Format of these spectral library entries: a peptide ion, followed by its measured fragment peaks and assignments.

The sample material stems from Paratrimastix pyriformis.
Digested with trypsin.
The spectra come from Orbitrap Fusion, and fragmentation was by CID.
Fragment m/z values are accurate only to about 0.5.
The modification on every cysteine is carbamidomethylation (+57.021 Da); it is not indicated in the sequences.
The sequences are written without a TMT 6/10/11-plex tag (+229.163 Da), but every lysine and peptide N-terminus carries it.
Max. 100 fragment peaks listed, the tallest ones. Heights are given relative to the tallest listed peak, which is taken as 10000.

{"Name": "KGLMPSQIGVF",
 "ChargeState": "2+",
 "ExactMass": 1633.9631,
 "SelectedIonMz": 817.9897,
 "mz": [313.15, 426.22, 430.81, 435.33, 444.87, 536.70, 541.22, 545.39, 554.47, 564.20, 577.74, 582.27, 586.86, 587.65, 591.71, 600.83, 601.96, 635.34, 643.31, 644.21, 648.50, 657.34, 658.17, 658.87, 676.93, 677.57, 685.89, 686.85, 687.77, 712.27, 721.47, 726.61, 729.48, 735.42, 736.32, 736.99, 744.45, 747.39, 757.61, 785.91, 787.36, 800.24, 801.33, 806.71, 809.09, 810.30, 860.50, 878.48, 887.40, 888.59, 889.85, 1072.73, 1200.79, 1313.97, 1371.04, 1477.93, 1479.96, 1481.09],
 "RelativeIntensity": [137, 123, 166, 139, 412, 440, 184, 270, 128, 129, 106, 408, 837, 376, 624, 5098, 186, 201, 607, 121, 114, 4705, 185, 122, 147, 115, 9829, 555, 156, 171, 2061, 354, 208, 10000, 486, 294, 246, 922, 552, 728, 251, 136, 136, 133, 1418, 115, 154, 159, 115, 2773, 149, 274, 639, 114, 104, 115, 265, 334],
 "ann": ["", "", "", "y4", "", "", "", "y5-H2O", "", "", "", "", "", "", "", "b7 2+", "", "", "", "", "", "b8 2+", "", "", "", "", "b9 2+", "", "", "", "", "", "y7-H2O", "b10 2+", "", "", "", "y7", "b3", "", "", "", "", "", "precursor-H2O 2+", "", "", "", "", "b4", "", "b6", "b7", "", "", "", "", ""]}
Confidence: 99%

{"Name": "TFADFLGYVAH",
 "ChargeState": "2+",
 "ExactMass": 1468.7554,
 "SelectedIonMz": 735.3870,
 "mz": [227.26, 326.02, 331.29, 376.28, 390.15, 432.98, 462.92, 472.75, 489.48, 491.23, 504.49, 546.05, 549.47, 551.67, 560.44, 571.79, 572.79, 573.78, 587.75, 610.19, 614.30, 615.44, 622.28, 623.37, 631.68, 639.13, 643.42, 644.10, 651.27, 652.30, 653.42, 654.67, 657.57, 659.41, 660.34, 661.27, 662.35, 663.18, 664.32, 665.70, 671.94, 675.07, 685.38, 686.46, 687.79, 690.49, 695.19, 697.81, 699.03, 705.51, 706.73, 707.49, 711.38, 712.47, 713.90, 715.49, 716.34, 717.43, 718.36, 720.05, 720.91, 724.14, 725.02, 726.35, 727.31, 758.57, 777.36, 788.24, 792.73, 806.41, 808.12, 811.38, 831.08, 845.89, 851.95, 852.94, 858.16, 866.00, 885.89, 903.40, 914.36, 924.47, 935.33, 963.16, 964.21, 981.49, 982.17, 1110.69, 1116.69, 1127.50, 1139.70, 1144.66, 1145.72, 1146.61, 1243.76, 1244.68, 1312.68, 1313.80, 1314.87, 1315.98],
 "RelativeIntensity": [956, 448, 721, 1152, 476, 529, 490, 374, 1077, 2430, 1160, 956, 433, 365, 518, 339, 1460, 396, 628, 803, 563, 355, 995, 396, 1248, 1083, 739, 492, 1206, 620, 387, 447, 352, 381, 342, 437, 351, 544, 3821, 393, 363, 540, 476, 358, 369, 524, 332, 900, 714, 685, 536, 562, 512, 1292, 533, 515, 457, 2117, 1696, 427, 1569, 3293, 772, 3760, 713, 424, 1589, 927, 340, 2007, 348, 1342, 528, 371, 369, 939, 515, 338, 490, 392, 446, 2742, 376, 407, 497, 5723, 684, 388, 556, 815, 522, 5059, 410, 424, 7134, 917, 624, 499, 10000, 363],
 "ann": ["y2", "", "b1", "", "", "", "", "", "y4", "", "", "y5", "b3", "", "", "", "", "", "", "", "", "", "", "", "", "", "", "", "", "", "", "", "", "y6", "", "", "", "", "b4", "", "", "", "", "", "", "", "", "", "", "", "", "", "", "", "", "", "", "", "", "", "", "", "", "precursor-H2O 2+", "", "", "", "", "", "y7", "", "b5", "", "", "", "", "", "", "", "y8-H2O", "", "b6", "", "", "", "b7", "", "", "", "", "y10", "b8", "b8 13C", "", "b9", "b9 13C", "", "", "b10", "b10 13C"]}
Confidence: 99%

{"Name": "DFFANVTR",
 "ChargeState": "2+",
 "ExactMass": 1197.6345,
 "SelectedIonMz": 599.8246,
 "mz": [175.15, 230.26, 345.26, 355.43, 358.36, 371.48, 376.31, 402.22, 422.81, 433.37, 434.31, 462.31, 464.03, 471.71, 472.44, 476.96, 486.05, 489.08, 490.44, 491.23, 492.24, 496.04, 497.94, 499.25, 503.14, 504.16, 506.85, 512.93, 519.59, 520.48, 524.42, 527.44, 533.09, 533.73, 534.94, 535.66, 542.52, 545.27, 547.16, 551.60, 555.05, 559.12, 560.13, 562.88, 564.19, 565.05, 567.80, 569.17, 570.42, 574.36, 575.29, 577.75, 578.52, 579.55, 582.10, 584.04, 586.70, 587.76, 588.82, 589.83, 591.16, 592.18, 593.86, 624.25, 628.34, 629.17, 639.29, 640.75, 654.08, 668.46, 679.82, 683.27, 695.52, 696.41, 707.24, 710.31, 711.45, 715.09, 731.88, 742.67, 762.09, 783.44, 786.49, 820.33, 821.39, 822.13, 824.41, 825.70, 844.34, 854.38, 856.03, 923.44, 969.57, 1006.70, 1024.45, 1040.51, 1041.57, 1042.58, 1043.43, 1044.49],
 "RelativeIntensity": [329, 515, 1204, 356, 219, 235, 507, 231, 238, 280, 198, 589, 522, 204, 320, 516, 264, 568, 190, 207, 570, 197, 338, 285, 315, 626, 428, 557, 628, 224, 246, 213, 480, 640, 186, 240, 530, 197, 258, 188, 853, 289, 480, 193, 404, 255, 718, 478, 273, 304, 219, 497, 862, 274, 453, 511, 209, 754, 464, 367, 10000, 743, 975, 241, 240, 380, 900, 245, 339, 312, 508, 202, 534, 480, 682, 728, 303, 221, 206, 235, 401, 249, 225, 552, 612, 479, 1852, 307, 250, 1609, 295, 1088, 432, 320, 935, 540, 1028, 383, 1174, 919],
 "ann": ["y1", "", "b1 or y6-H2O 2+", "", "", "", "", "", "", "", "", "", "", "", "", "", "", "", "", "", "b2", "", "", "", "", "", "", "", "", "", "", "", "", "", "", "", "", "", "", "", "", "", "", "", "", "", "", "", "", "", "", "", "", "", "", "", "", "", "", "", "precursor-H2O 2+", "", "", "", "", "", "b3", "", "", "", "", "", "", "", "y6", "b4", "b4 13C", "", "", "", "", "", "", "", "", "", "b5", "", "", "y7", "", "b6", "", "", "b7", "", "", "", "", ""]}
Confidence: 99%

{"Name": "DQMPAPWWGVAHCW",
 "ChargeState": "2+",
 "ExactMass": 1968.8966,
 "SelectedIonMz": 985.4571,
 "mz": [298.18, 345.31, 346.32, 347.06, 365.16, 366.21, 369.21, 445.34, 473.31, 474.27, 502.17, 503.21, 525.29, 528.44, 573.14, 574.16, 576.38, 598.17, 599.38, 603.58, 604.32, 605.43, 621.41, 650.11, 672.14, 699.52, 701.32, 702.40, 711.48, 729.24, 730.20, 731.31, 744.47, 771.08, 772.29, 773.35, 781.91, 789.16, 789.93, 803.83, 812.12, 812.72, 816.40, 838.34, 869.79, 875.22, 883.81, 885.01, 892.95, 911.45, 915.22, 916.41, 917.59, 931.42, 933.43, 935.45, 954.31, 955.58, 960.45, 963.16, 968.29, 973.86, 976.87, 977.72, 1027.46, 1028.64, 1055.60, 1056.70, 1075.23, 1077.04, 1085.64, 1183.59, 1198.50, 1199.59, 1200.46, 1213.77, 1214.74, 1241.66, 1242.66, 1243.49, 1275.24, 1298.71, 1299.62, 1300.85, 1366.71, 1367.72, 1368.78, 1370.82, 1397.88, 1398.92, 1400.04, 1468.84, 1469.82, 1470.69, 1471.53, 1498.78, 1605.94, 1606.91, 1609.78, 1626.73],
 "RelativeIntensity": [555, 1779, 469, 604, 1348, 648, 790, 488, 1711, 644, 2998, 1152, 775, 388, 1842, 676, 1343, 391, 379, 359, 3611, 764, 845, 2491, 452, 802, 950, 361, 401, 3142, 1851, 415, 879, 559, 6812, 3555, 428, 674, 1646, 5850, 1995, 723, 450, 1509, 3435, 1224, 10000, 567, 1478, 363, 1990, 1786, 467, 1052, 417, 432, 819, 363, 442, 482, 551, 493, 1641, 600, 603, 686, 2563, 2866, 1040, 413, 462, 357, 2438, 3877, 562, 583, 1021, 3535, 3481, 576, 726, 892, 1761, 538, 2013, 2678, 807, 588, 2822, 6401, 929, 3940, 6777, 862, 468, 871, 366, 603, 458, 358],
 "ann": ["", "b1", "", "y2-H2O", "y2", "", "", "a2", "b2", "b2 13C", "y3", "y3 13C", "", "", "y4", "y4 13C", "a3", "", "", "", "b3", "b3 13C", "", "", "y5", "", "b4", "b4 13C", "", "y6", "y6 13C", "", "a5", "", "b5", "b5 13C", "", "", "", "b12 2+", "", "", "", "", "", "", "b13 2+", "", "", "", "y7", "", "", "", "", "", "", "", "", "", "", "", "", "", "", "", "b7", "", "", "", "", "", "y9", "", "", "", "", "b8", "b8 13C", "", "", "b9", "", "", "y11", "", "", "", "b10", "", "", "b11", "", "", "", "", "b12", "", "", ""]}
Confidence: 99%